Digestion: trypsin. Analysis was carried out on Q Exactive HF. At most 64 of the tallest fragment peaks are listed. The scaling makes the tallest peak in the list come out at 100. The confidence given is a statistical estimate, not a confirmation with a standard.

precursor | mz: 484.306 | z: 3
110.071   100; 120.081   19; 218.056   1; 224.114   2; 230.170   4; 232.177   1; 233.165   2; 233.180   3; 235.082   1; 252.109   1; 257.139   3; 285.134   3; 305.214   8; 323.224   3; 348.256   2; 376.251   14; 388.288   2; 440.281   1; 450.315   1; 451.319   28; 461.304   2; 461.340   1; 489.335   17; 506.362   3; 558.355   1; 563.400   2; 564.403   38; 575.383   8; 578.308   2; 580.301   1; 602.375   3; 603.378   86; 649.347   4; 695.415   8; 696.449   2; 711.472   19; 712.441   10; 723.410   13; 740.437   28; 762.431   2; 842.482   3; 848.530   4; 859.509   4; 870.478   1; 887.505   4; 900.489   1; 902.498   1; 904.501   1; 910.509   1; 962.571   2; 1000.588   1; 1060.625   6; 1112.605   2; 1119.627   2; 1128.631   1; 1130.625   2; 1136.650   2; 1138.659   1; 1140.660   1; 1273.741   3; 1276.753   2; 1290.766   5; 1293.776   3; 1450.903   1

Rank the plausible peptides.
(tmtpro)-ALNHFLK(tmtpro)
How sure: confident, 99%
Close rivals: nothing close

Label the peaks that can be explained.
110.071 → Imm-H
603.378 → b_3
564.403 → y_2
451.319 → y_1
740.437 → b_4
120.081 → Imm-F
711.472 → y_3
489.335 → b_2
376.251 → b_1
723.410 → b_4-NH3
712.441 → a_4
575.383 → a_3
305.214 → intact tag
859.509 → a_5
848.530 → y_4
887.505 → b_5
257.139 → internal HF-CO
285.134 → internal HF
348.256 → a_1
224.114 → internal NH-CO
962.571 → y_5
461.340 → a_2
1450.903 → prec
1000.588 → b_6
252.109 → internal NH
870.478 → b_5-NH3

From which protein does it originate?
SKI3 subunit of superkiller complex (Skic3, D3ZL50), residues 478 to 484 (other genes whose proteins hold it: 1).

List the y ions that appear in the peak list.
y1, y2, y3, y4 and y5.

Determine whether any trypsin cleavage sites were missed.
Zero missed sites.